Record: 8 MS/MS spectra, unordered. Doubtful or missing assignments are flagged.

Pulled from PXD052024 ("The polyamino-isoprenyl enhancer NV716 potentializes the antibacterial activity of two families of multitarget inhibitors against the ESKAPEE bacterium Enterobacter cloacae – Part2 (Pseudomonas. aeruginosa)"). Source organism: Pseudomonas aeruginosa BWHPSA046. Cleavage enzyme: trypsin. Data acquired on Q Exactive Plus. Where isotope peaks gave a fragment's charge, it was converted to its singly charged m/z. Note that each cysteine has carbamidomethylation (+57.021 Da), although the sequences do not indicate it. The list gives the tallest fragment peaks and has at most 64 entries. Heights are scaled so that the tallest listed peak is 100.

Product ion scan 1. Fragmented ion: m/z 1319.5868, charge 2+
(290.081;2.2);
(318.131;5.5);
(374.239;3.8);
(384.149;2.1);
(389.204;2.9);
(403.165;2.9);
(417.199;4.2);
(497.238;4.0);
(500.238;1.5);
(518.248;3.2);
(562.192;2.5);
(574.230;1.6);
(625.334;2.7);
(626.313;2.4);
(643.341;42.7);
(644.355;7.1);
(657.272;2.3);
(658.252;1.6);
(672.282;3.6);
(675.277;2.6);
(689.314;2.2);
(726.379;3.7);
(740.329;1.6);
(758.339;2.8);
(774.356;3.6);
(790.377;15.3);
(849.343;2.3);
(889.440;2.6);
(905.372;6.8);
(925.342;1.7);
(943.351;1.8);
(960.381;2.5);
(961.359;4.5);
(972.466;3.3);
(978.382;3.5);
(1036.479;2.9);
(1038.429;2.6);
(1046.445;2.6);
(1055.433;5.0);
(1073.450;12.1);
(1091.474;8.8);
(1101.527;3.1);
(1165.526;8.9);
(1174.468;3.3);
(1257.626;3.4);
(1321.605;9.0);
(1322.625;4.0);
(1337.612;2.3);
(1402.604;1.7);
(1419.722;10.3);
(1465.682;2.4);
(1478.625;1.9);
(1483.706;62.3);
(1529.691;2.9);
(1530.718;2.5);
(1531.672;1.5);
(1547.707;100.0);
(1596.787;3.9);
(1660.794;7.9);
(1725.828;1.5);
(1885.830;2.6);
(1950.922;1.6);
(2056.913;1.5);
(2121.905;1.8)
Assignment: TTDVTGNCELPEGVEM[+15.9949]VM[+15.9949]PGDNIK (99%)
Modifications: oxidation on M16 and oxidation on M18; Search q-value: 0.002; Observed mass: 2637.159 Da
Marked peaks:
y3+ 374.239
y6+ 643.341
y7+ 790.377
y8+ 889.440
y9+ 1036.479
y10+ 1165.526
y12+ 1321.605
y14+ 1547.707
y14++ 774.356
y15+ 1660.794
b3+ 318.131
b4+ 417.199
b5+ 518.248
b7+ 689.314
b8+ 849.343
b9+ 978.382
b10+ 1091.474
y6-H2O+ 625.334
y6-NH3+ 626.313
y7-CH4SO+ 726.379
y10-CH4SO+ 1101.527
y14-CH4SO+ 1483.706
y14-H2O+ 1529.691
y15-CH4SO+ 1596.787
y16-CH4SO+ 1725.828
b5-H2O+ 500.238
b7-NH3+ 672.282
b9-H2O+ 960.381
b9-NH3+ 961.359
b10-H2O+ 1073.450
a4+ 389.204
int. CE 290.081
int. PGDN 384.149
int. CEL 403.165
int. PGDNI 497.238

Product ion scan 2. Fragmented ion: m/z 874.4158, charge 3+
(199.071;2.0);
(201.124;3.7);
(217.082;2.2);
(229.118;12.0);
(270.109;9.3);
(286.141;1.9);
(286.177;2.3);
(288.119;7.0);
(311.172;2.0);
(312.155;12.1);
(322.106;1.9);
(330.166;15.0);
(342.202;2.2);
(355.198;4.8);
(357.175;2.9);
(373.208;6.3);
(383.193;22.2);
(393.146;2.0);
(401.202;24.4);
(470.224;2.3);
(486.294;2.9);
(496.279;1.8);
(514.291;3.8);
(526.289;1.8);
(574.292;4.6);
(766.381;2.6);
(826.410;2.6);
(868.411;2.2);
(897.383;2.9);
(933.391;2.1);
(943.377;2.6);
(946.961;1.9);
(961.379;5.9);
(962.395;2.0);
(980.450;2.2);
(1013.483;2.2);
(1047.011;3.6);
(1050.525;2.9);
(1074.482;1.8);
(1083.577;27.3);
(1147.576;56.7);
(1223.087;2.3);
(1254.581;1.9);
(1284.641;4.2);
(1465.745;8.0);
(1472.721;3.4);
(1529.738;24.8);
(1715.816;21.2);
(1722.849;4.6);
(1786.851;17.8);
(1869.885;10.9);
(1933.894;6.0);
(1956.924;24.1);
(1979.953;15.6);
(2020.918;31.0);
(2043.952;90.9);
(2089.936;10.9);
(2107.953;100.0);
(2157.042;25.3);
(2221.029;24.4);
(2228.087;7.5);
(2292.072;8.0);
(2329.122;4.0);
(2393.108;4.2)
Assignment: IDTAISSM[+15.9949]AWGTSHPGTESM[+15.9949]VAALR (99%)
Modifications: oxidation on M8 and oxidation on M20; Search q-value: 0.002; Observed mass: 2620.226 Da
Marked peaks:
y10+ 1050.525
y11+ 1147.576
y11++ 574.292
y12+ 1284.641
y14+ 1472.721
y15+ 1529.738
y16+ 1715.816
y17+ 1786.851
y18+ 1933.894
y19+ 2020.918
y20+ 2107.953
y21+ 2221.029
y22+ 2292.072
y23+ 2393.108
y24++ 1254.581
b2+ 229.118
b3+ 330.166
b4+ 401.202
b5+ 514.291
y7-H2O++ 373.208
y11-CH4SO+ 1083.577
y15-CH4SO+ 1465.745
y17-CH4SO+ 1722.849
y18-CH4SO+ 1869.885
y19-CH4SO+ 1956.924
y20-CH4SO+ 2043.952
y20-H2O+ 2089.936
y21-CH4SO+ 2157.042
y22-CH4SO+ 2228.087
y23-CH4SO+ 2329.122
b3-H2O+ 312.155
b4-H2O+ 383.193
b5-H2O+ 496.279
a2+ 201.124
a5+ 486.294
precursor-H2O+++ 868.411
int. DT-H2O 199.071
int. DT 217.082
int. DTA-H2O 270.109
int. TAI 286.177
int. DTA 288.119
int. SSM[+15.9949] 322.106
int. SSM[+15.9949]A 393.146

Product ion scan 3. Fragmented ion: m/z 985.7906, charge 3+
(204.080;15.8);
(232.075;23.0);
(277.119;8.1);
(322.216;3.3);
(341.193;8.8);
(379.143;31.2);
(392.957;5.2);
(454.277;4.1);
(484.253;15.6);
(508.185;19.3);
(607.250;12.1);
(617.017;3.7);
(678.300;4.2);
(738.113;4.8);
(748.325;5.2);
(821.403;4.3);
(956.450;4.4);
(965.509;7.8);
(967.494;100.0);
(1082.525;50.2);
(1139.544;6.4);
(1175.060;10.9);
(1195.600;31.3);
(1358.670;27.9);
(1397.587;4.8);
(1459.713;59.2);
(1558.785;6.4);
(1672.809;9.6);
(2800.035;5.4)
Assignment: CAFEVAAYDQGANVTYIDPNSSQIGHK (99%)
Modifications: only the fixed ones; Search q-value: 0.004; Observed mass: 2954.350 Da
Marked peaks:
y3+ 341.193
y4+ 454.277
y9+ 967.494
y9++ 484.253
y10+ 1082.525
y11+ 1195.600
y12+ 1358.670
y13+ 1459.713
y14+ 1558.785
y15+ 1672.809
y21++ 1139.544
y22++ 1175.060
b2+ 232.075
b3+ 379.143
b4+ 508.185
b5+ 607.250
b6+ 678.300
b13+ 1397.587
y18-NH3++ 956.450
a2+ 204.080
int. FE 277.119

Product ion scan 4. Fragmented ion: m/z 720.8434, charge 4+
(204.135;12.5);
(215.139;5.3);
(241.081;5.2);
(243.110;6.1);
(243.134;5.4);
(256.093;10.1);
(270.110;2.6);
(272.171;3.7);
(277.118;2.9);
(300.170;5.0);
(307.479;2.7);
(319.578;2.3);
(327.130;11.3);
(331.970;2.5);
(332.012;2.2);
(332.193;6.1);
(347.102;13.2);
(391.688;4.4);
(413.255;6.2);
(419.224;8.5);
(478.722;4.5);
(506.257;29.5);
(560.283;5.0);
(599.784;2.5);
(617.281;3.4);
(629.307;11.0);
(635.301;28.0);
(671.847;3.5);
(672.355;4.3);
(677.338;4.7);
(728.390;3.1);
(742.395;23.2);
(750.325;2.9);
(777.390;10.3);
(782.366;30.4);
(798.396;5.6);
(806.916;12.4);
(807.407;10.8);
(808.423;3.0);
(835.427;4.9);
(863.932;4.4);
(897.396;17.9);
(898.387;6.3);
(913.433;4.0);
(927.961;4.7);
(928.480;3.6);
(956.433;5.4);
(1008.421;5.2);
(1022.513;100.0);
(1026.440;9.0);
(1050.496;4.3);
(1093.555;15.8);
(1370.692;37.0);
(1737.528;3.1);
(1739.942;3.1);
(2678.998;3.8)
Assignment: LEKEIETYHNLLEGGQEDFESSGAGK (99%)
Modifications: none; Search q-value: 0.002; Observed mass: 2879.344 Da
Marked peaks:
y2+ 204.135
y4+ 332.193
y5+ 419.224
y6+ 506.257
y7+ 635.301
y8+ 782.366
y8++ 391.688
y9+ 897.396
y10+ 1026.440
b2+ 243.134
b6+ 742.395
b10++ 629.307
b11+ 1370.692
b13++ 806.916
b14++ 835.427
b15++ 863.932
b16++ 927.961
y7-H2O+ 617.281
y10-H2O+ 1008.421
b11-NH3++ 677.338
b13-NH3++ 798.396
a2+ 215.139
int. GGQ 243.110
int. FE 277.118

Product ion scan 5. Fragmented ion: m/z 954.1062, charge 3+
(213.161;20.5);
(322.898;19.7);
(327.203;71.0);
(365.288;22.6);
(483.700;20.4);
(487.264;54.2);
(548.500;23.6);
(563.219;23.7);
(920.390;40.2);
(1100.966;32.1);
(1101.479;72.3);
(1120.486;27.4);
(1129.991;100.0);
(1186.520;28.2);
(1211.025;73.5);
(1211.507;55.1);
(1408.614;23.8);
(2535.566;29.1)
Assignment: LVNLYGPTEATVDVSDHECASDNPTR (60%)
Observed mass: 2859.297 Da
Marked peaks:
y4+ 487.264
y8+ 920.390
y20++ 1100.966
y22++ 1211.025
b2+ 213.161
b3+ 327.203
y21-H2O++ 1120.486

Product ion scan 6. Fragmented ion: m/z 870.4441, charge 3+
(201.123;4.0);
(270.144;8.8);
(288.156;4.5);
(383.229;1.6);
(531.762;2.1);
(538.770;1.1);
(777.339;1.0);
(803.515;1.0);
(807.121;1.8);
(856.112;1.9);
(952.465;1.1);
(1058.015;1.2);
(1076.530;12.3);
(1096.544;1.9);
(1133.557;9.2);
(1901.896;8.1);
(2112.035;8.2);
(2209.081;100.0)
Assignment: SISLPPLPSATSSSHAPASSSSVGASAR (60%)
Observed mass: 2608.310 Da
Marked peaks:
y12+ 1076.530
y12++ 538.770
y21+ 1901.896
y23+ 2112.035
y24+ 2209.081
b2+ 201.123
b3+ 288.156
y24-NH3++ 1096.544
b3-H2O+ 270.144
b4-H2O+ 383.229

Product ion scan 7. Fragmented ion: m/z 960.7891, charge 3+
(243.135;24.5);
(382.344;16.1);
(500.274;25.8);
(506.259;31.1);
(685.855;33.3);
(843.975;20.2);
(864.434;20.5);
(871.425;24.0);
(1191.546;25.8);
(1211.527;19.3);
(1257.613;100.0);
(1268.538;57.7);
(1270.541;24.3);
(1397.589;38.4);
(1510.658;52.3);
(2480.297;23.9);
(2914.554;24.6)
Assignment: LEKEIETYHNLLEGGQEDFESSGAGK (90%)
Modifications: none; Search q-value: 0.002; Observed mass: 2879.345 Da
Marked peaks:
y6+ 506.259
y12+ 1211.527
y13+ 1268.538
y14+ 1397.589
y15+ 1510.658
b2+ 243.135
b4+ 500.274
b10+ 1257.613
b11++ 685.855

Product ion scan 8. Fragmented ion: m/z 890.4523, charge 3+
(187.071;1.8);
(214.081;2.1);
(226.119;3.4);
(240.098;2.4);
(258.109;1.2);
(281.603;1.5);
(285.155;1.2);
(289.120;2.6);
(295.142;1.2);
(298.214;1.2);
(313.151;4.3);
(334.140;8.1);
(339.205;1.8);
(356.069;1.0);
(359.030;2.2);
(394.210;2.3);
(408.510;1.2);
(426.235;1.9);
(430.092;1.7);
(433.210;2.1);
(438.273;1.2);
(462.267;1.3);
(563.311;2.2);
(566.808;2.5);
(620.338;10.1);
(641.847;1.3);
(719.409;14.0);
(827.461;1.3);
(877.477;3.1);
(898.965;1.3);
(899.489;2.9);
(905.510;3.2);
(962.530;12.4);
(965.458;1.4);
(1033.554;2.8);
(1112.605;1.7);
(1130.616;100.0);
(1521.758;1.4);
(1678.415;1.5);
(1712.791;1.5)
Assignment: DAFVSNTYASLEQLPAGSVVGTSSLR (90%)
Modifications: none; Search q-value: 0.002; Observed mass: 2668.335 Da
Marked peaks:
y4+ 462.267
y5+ 563.311
y6+ 620.338
y7+ 719.409
y9+ 905.510
y10+ 962.530
y11+ 1033.554
y12+ 1130.616
b2+ 187.071
b3+ 334.140
b4+ 433.210
y12-H2O+ 1112.605
y18-H2O++ 877.477
int. PAG 226.119
int. EQ-H2O 240.098
int. EQ 258.109
int. PAGS 313.151
int. QLP 339.205